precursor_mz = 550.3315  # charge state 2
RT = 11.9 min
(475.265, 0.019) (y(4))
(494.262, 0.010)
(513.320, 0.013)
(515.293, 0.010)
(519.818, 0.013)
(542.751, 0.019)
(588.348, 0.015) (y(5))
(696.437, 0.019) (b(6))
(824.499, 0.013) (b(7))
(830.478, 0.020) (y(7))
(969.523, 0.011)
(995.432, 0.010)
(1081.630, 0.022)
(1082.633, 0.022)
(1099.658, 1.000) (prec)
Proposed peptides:
1. IRELIAQTR (0.90)
Molecular formula: C47H86N16O14 | Monoisotopic mass: 1098.6509 Da | Share of listed intensity explained: 89% | Bond coverage: 5 of 8 | Protein: Laminin subunit alpha-4 (LAMA4, Q16363) | Residues: 818-826 | Organism: Homo sapiens | Measured neutral mass: 1098.648 Da | Residues the ladder does not order: I1-R2, E3-L4, T8-R9

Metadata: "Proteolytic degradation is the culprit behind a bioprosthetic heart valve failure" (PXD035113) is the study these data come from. The material is from Homo sapiens. Enzymatic digestion was performed using trypsin. Measured on maXis.